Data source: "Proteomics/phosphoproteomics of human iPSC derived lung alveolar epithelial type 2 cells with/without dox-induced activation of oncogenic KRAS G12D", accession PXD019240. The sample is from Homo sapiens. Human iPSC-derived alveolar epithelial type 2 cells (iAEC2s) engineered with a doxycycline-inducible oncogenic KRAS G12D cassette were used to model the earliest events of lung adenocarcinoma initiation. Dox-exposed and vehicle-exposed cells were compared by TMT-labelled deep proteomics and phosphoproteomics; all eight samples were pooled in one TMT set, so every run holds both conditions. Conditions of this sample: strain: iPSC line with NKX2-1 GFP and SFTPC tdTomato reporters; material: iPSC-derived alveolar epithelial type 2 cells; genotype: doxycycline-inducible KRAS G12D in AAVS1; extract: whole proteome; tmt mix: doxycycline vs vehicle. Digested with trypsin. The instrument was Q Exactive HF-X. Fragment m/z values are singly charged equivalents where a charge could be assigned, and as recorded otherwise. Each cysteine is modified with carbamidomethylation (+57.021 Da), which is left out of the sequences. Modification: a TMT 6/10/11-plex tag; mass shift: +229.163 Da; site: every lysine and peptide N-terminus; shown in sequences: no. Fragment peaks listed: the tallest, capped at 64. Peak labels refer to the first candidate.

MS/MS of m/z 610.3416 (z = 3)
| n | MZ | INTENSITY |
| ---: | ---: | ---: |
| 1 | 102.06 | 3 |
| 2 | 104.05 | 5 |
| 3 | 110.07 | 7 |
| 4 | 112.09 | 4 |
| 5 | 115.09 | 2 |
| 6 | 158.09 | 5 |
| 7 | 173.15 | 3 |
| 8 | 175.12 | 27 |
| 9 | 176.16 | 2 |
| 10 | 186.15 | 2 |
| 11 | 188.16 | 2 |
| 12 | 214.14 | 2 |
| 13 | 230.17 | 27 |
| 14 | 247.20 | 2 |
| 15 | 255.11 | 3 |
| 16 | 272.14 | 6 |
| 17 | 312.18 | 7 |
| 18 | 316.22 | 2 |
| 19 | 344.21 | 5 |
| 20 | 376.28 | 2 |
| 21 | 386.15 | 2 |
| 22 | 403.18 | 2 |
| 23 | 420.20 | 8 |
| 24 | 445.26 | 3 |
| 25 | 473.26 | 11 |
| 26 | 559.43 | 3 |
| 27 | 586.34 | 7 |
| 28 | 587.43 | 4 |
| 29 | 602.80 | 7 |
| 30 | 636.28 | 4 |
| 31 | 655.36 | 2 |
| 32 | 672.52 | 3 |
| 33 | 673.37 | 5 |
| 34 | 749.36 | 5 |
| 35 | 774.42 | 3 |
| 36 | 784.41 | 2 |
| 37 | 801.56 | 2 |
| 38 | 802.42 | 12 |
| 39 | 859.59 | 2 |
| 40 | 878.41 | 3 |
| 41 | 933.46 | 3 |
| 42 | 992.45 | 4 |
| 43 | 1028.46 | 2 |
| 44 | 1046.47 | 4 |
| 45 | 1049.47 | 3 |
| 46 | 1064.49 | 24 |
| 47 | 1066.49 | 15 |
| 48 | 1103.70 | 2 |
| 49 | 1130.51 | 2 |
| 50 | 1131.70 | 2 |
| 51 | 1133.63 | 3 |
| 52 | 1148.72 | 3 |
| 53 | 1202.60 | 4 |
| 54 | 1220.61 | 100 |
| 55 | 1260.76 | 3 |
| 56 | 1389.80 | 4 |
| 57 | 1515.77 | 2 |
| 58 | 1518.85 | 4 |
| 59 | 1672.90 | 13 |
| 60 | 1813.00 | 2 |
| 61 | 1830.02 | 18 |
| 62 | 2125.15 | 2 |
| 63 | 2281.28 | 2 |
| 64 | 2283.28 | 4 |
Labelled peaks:
y1	175.12
y2	312.18
y8	1028.46
b1	587.43
b3	801.56
b6	1131.70
y1-NH3	158.09
a1	559.43
a2	672.52
a6	1103.70
imm E	102.06
imm H	110.07
imm R-NH3	112.09
cleaved tag	230.17
Top candidate: KITGLCQEEHR
Reliability: probable, 90%
Mods: only the fixed ones
Molecular formula: C72[13C]8H135N21[15N]2O23S
Monoisotopic mass: 1828.0031 Da
Precursor error: -0.1 ppm
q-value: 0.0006
Protein match: Large ribosomal subunit protein mL66 (MRPS18A, Q9NVS2)
Location: 103-113
Taxon: Homo sapiens
Neutral mass: 1828.003 Da